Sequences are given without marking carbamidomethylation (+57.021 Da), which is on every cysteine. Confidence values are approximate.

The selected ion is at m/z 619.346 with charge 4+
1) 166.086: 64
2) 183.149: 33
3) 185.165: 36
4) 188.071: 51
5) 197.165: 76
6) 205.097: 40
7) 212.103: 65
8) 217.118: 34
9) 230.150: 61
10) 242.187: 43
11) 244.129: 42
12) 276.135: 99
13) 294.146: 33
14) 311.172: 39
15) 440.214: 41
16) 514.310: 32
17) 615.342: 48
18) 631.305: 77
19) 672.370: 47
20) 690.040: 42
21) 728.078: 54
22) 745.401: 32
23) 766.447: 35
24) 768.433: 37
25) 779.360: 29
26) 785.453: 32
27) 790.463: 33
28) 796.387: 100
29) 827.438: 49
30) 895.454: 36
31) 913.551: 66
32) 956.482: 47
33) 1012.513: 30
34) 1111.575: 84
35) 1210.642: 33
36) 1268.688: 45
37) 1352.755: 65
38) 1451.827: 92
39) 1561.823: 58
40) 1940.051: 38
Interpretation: KIVDKSNKPNVEVKVGSETKQF
Est. probability: 0.90
PTMs: none; Monoisotopic mass: 2473.3540 Da; Cleavages seen: 9 of 21; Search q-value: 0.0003; Taxon: Caenorhabditis elegans; Neutral mass: 2473.355 Da
Ion assignments:
166.086 → y1
294.146 → y2
796.387 → y7
895.454 → y8
1561.823 → y14
242.187 → b2
785.453 → b7
913.551 → b8
1352.755 → b12
1451.827 → b13
790.463 → b14^2+
276.135 → y2-H2O
779.360 → y7-NH3
768.433 → b7-NH3
244.129 → int. VGS
311.172 → int. PNV
440.214 → int. PNVE

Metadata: Species sampled: Caenorhabditis elegans. Recorded for this sample: strain: syp-4::ha(ie29); gfp::cosa-1(meIs8); genotype: HA-tagged SYP-4, GFP-tagged COSA-1; material: meiotic nuclei from germline; time: young adult (48 hours after L1); medium: peptone-enriched nematode growth medium with E. coli OP50; treatment: bait: anti-HA antibody (SYP-4::HA); extract: anti-HA immunoprecipitation, in-gel digestion. Proteins were subjected to digestion with chymotrypsin.